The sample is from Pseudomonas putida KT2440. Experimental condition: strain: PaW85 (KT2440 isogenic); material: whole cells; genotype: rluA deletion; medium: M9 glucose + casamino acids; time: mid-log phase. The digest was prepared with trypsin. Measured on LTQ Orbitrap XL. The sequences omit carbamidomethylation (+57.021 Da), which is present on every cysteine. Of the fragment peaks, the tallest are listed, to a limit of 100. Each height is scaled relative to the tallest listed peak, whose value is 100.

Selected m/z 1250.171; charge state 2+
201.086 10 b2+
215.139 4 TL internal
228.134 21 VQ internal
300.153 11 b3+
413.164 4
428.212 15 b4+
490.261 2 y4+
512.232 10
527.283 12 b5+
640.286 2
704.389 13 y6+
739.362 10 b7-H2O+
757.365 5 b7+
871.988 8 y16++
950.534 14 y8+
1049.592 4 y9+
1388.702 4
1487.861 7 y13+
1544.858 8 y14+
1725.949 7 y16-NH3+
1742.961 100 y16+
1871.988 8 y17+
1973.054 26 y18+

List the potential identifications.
{"AEVQVTEPTGPDLLVFVTLNQTK": 0.99}

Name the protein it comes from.
Mannose/glucose ABC transporter-ATP binding subunit (gtsD, Q88P35), residues 306 to 328.

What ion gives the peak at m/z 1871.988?
m/z 1871.988 is labelled y17+, which refers to the last 17 residues (EPTGPDLLVFVTLNQTK), charge 1+.